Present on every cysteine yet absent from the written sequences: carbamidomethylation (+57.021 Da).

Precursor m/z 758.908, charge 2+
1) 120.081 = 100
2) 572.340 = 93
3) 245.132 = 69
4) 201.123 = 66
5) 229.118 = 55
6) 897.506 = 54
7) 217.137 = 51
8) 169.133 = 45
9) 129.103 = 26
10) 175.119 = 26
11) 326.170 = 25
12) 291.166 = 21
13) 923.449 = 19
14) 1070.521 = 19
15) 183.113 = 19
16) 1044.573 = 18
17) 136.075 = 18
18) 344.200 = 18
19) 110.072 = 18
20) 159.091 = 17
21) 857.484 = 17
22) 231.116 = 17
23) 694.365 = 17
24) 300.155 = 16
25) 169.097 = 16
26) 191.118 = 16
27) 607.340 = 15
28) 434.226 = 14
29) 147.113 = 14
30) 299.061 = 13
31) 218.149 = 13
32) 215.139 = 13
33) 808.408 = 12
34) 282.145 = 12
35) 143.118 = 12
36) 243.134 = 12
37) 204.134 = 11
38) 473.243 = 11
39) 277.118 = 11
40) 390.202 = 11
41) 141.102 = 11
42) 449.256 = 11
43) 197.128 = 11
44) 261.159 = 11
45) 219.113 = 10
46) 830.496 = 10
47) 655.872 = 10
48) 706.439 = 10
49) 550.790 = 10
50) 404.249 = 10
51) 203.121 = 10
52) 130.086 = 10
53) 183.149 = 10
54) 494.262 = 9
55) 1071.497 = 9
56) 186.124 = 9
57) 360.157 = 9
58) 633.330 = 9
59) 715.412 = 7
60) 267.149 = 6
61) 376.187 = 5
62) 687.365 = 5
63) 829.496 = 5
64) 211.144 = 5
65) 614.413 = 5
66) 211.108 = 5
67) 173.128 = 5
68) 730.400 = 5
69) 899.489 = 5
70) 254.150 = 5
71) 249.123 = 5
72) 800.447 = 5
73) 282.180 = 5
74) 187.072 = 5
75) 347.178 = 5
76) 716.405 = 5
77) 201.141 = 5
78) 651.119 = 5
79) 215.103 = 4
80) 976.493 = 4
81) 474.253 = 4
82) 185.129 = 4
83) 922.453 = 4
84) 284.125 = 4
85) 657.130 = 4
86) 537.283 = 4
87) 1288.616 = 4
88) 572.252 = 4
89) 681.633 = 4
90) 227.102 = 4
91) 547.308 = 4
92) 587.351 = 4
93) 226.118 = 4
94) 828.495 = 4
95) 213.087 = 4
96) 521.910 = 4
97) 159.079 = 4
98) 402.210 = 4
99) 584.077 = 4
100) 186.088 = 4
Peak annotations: no assignments
Shortlist: no confident match
Measured neutral mass: 1515.801 Da

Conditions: Sample from Homo sapiens. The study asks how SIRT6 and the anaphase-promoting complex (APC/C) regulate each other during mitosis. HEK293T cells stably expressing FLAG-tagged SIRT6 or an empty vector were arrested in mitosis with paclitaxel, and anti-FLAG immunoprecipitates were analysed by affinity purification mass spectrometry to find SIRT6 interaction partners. Sample conditions: strain: HEK293T; material: cells; treatment: paclitaxel (mitotic arrest); time: mitosis; medium: DMEM with 10% fetal bovine serum; extract: anti-FLAG immunoprecipitation, in-gel digest. Digestion was done with trypsin. Instrument: Q Exactive HF (fragmentation by HCD).